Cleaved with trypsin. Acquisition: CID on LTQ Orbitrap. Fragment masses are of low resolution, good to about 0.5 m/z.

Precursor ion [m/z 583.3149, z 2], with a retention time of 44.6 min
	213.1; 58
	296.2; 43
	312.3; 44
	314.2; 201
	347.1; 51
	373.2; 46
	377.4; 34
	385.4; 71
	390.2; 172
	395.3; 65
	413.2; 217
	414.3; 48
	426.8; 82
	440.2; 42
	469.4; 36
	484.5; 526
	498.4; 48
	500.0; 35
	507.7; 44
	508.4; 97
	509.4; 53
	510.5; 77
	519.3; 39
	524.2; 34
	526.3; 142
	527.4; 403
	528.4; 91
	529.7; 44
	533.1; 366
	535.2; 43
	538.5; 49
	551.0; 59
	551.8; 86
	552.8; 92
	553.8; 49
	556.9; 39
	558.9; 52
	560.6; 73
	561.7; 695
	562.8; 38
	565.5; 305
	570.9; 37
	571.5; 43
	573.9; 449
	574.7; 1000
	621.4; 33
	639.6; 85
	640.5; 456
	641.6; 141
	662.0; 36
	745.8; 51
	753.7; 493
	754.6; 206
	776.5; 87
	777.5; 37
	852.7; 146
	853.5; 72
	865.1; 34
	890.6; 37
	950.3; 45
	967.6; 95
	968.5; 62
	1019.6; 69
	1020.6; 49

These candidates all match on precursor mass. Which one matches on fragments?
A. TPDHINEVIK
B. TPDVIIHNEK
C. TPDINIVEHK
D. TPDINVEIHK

B: TPDVIIHNEK.

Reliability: 99%
Explained peaks: {"y3": 390.2, "y4": 527.4, "y5": 640.5, "y6": 753.7, "y6^2": 377.4, "y7": 852.7, "y7^2": 426.8, "y8": 967.6, "y8^2": 484.5, "y9^2": 533.1, "b3": 314.2, "b4": 413.2, "b5": 526.3, "b6": 639.6, "b7": 776.5, "b8": 890.6, "b9": 1019.6, "y3-NH3": 373.2, "b3-H2O": 296.2, "b4-H2O": 395.3, "b5-H2O": 508.4, "b6-H2O": 621.4, "a4": 385.4, "a5": 498.4, "precursor-H2O^2": 574.7, "b4 M+1": 414.3, "y4 M+1": 528.4, "y5 M+1": 641.6, "y6 M+1": 754.6, "b7 M+1": 777.5, "y8 M+1": 968.5, "b9 M+1": 1020.6}